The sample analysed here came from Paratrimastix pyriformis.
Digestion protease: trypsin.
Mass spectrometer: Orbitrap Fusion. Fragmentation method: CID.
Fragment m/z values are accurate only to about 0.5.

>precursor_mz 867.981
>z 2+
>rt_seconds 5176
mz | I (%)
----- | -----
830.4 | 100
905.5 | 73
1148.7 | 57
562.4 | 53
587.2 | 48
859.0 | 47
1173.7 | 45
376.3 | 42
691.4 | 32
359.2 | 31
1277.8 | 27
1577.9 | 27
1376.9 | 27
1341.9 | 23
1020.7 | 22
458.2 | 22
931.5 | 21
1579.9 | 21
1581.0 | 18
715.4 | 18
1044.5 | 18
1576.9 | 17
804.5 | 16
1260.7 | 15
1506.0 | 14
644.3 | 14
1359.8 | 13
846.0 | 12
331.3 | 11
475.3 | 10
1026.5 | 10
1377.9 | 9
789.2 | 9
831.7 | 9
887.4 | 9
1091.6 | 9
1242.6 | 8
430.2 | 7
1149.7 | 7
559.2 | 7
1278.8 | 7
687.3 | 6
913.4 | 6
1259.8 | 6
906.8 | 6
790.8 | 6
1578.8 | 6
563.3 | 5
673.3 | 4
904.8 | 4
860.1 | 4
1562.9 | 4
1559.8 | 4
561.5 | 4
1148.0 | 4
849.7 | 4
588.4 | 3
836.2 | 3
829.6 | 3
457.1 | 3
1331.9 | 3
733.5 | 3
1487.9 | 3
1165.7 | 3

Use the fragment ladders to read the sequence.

The precursor's neutral mass is 1733.947 Da, given m/z 867.981 and charge 2+.

y ladder from the C-terminus, baseline water + proton = 19.018:
y1 376.3: +357.3 = K(+229.16)
y2 475.3: +99.0 = V
y3 562.4: +87.1 = S
y4 691.4: +129.0 = E
y5 804.5: +113.1 = L/I
y6 905.5: +101.0 = T
y7 1020.7: +115.2 = D
y8 1091.6: +70.9 = A
y9 1148.7: +57.1 = G
y10 1277.8: +129.1 = E
y11 1376.9: +99.1 = V
From the last y ion to the whole peptide (MH+): 358.1 = E with the terminal +229.16

b ladder from the N-terminus, baseline proton = 1.007:
b1 359.2: +358.2 = E with the terminal +229.16
b2 458.2: +99.0 = V
b3 587.2: +129.0 = E
b4 644.3: +57.1 = G
b5 715.4: +71.1 = A
b6 830.4: +115.0 = D
b7 931.5: +101.1 = T
b8 1044.5: +113.0 = L/I
b9 1173.7: +129.2 = E
b10 1260.7: +87.0 = S
Last b ion to whole peptide (MH+, less water): 456.2 = perhaps K(+229.16) + V (order unknown)

Result: (tmt)-EVEGADTIESVK(tmt), 1733.945 Da (calculated). Caveat: nothing in these steps tells L from I.

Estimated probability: 0.99
Ion assignments:
830.4,b6
905.5,y6
1148.7,y9
562.4,y3
587.2,b3
859.0,prec-H2O(2+)
1173.7,b9
376.3,y1
691.4,y4
359.2,b1
1277.8,y10
1376.9,y11
1020.7,y7
458.2,b2
931.5,b7
715.4,b5
1044.5,b8
804.5,y5
1260.7,b10
644.3,b4
1359.8,b11 or y11-NH3
331.3,a1
475.3,y2
1026.5,b8-H2O
1377.9,y11 iso1
887.4,y6-H2O
1091.6,y8
1242.6,b10-H2O
430.2,a2
1149.7,y9 iso1
559.2,a3
1278.8,y10 iso1
687.3,a5
913.4,b7-H2O
1259.8,y10-H2O
563.3,y3 iso1
673.3,y4-H2O
588.4,b3 iso1